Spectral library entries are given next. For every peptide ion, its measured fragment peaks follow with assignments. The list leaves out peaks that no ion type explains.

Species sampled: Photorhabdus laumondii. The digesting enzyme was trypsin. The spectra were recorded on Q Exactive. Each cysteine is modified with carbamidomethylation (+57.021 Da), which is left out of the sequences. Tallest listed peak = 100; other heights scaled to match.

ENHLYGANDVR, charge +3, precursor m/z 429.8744
101.071 7 int GA-28
102.056 9 a1
110.072 14 H immonium
112.087 2 R-17 immonium
129.066 6 int GA
136.076 74 Y immonium
158.092 4 y1-17
175.119 25 y1
186.088 4 int AN
221.092 1 int YG
230.078 4 int ND
251.150 2 int HL
252.109 3 int NH
252.133 2 y4^2
257.161 5 y2-17
274.188 100 y2
279.138 2 y5-17^2
348.658 2 b6-18^2
363.141 39 b3-18
365.194 2 int NHL
372.189 1 y3-17
381.152 27 b3
389.215 19 y3
466.242 3 a4
476.226 26 b4-18
486.232 14 y4-17
494.236 11 b4
503.258 39 y4
574.295 10 y5
614.289 13 y6-17
631.317 23 y6
639.289 10 b5-18
657.297 3 b5
686.328 2 a6
696.311 19 b6-18
714.322 10 b6
767.352 3 b7-18
785.356 3 b7
794.377 2 y7
Estimated confidence: confident

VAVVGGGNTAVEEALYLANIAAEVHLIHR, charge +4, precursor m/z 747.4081
228.135 7 int NI
229.118 13 int VE
231.098 5 int EE-28
241.082 9 int EE-18
249.160 21 int LY-28
259.093 27 int EE
270.182 63 b3
277.155 21 int LY
299.172 20 int LAN
312.122 6 int EEA-18
312.178 24 y2
327.202 8 int AVVG
330.130 11 int EEA
341.256 11 a4
348.192 10 int ALY
358.162 10 int VEE
369.250 19 b4
370.209 8 int ANIA
390.240 6 int LYL
412.256 5 int LANI
425.261 22 y3
429.198 5 int AVEE
462.234 10 int YLAN
483.292 6 b6
487.780 9 y8^2
523.300 23 y9^2
538.346 19 y4
579.842 15 y10^2
636.863 33 y11^2
654.363 6 b8
672.382 85 y12^2
675.406 44 y5
728.924 61 y13^2
737.394 9 b9-18
755.406 18 b9
774.474 25 y6
801.945 8 y14-17^2
808.432 13 b10-18
809.423 13 b10-17
810.455 94 y14^2
826.442 34 b10
858.483 5 y15-17^2
866.998 37 y15^2
902.519 25 y16^2
903.516 39 y7
907.503 5 b11-18
925.511 34 b11
958.531 6 y17-17^2
967.037 19 y17^2
974.553 56 y8
1023.046 7 y18-17^2
1031.562 26 y18^2
1045.591 100 y9
1054.555 19 b12
1081.094 20 y19^2
1116.609 9 y20^2
1158.681 17 y10
1183.590 12 b13
1254.637 25 b14
1272.718 26 y11
1343.755 25 y12
1367.721 7 b15
1456.840 12 y13
Estimated confidence: confident